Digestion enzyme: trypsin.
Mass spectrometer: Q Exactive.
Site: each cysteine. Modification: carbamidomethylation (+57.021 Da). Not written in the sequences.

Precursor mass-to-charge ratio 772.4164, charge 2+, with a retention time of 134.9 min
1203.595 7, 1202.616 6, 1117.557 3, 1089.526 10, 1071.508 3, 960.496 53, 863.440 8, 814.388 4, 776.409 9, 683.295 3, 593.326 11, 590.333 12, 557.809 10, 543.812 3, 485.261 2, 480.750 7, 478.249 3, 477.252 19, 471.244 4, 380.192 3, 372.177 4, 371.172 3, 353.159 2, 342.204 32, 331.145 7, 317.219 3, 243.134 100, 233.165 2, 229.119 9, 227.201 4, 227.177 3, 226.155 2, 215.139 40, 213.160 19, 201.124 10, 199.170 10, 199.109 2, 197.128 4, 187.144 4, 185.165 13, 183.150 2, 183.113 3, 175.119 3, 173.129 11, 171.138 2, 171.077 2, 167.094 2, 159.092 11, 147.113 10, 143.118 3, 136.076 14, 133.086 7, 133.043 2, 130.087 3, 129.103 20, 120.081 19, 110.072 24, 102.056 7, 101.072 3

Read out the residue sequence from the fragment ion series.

The precursor's neutral mass is 1542.818 Da, given m/z 772.4164 and charge 2+.

y series, C-terminal end first, starting from the mass of water plus a proton (19.018):
y1 147.113: +128.095 = K
y3 317.219: +170.106 = perhaps A + V, or G + L/I (order unknown)
y4 477.252: +160.033 = C(+57.02)
y5 590.333: +113.081 = L/I
y6 776.409: +186.076 = W
y7 863.440: +87.031 = S
y8 960.496: +97.056 = P
y9 1089.526: +129.030 = E
y10 1202.616: +113.090 = L/I
What remains between the final y ion and the whole peptide (MH+)? 341.21 = a stretch of undetermined residues

The b series is read from the N-terminus and starts from a proton (1.007):
b2 243.134: +242.127 = perhaps E + L/I, or K + N (order unknown)
b3 342.204: +99.070 = V

Combined: [gap 242.127]VLEPSWLC[gap 170.106]K. These steps give only the mass of each gap. L = Leu or Ile.

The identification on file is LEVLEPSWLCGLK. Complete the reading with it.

LE weighs 242.127, for the gap of 242.127.
GL weighs 170.106, for the gap of 170.106.
Its calculated mass is 1542.812 Da, and the precursor gives 1542.818.

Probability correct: 99%
Peaks accounted for: 102.056: imm E | 129.103: y1-H2O | 130.087: y1-NH3 | 133.043: imm C(cam) | 147.113: y1 | 159.092: imm W | 185.165: int. VL-CO | 201.124: int. EV-CO | 213.160: int. VL | 215.139: a2 | 229.119: int. EV | 243.134: b2 | 317.219: y3 | 331.145: int. LCG | 342.204: b3 | 353.159: int. PSW-H2O | 371.172: int. PSW | 380.192: y6-NH3(2+) | 471.244: int. EVLE | 477.252: y4 | 480.750: y8(2+) | 590.333: y5 | 776.409: y6 | 863.440: y7 | 960.496: y8 | 1071.508: y9-H2O | 1089.526: y9 | 1202.616: y10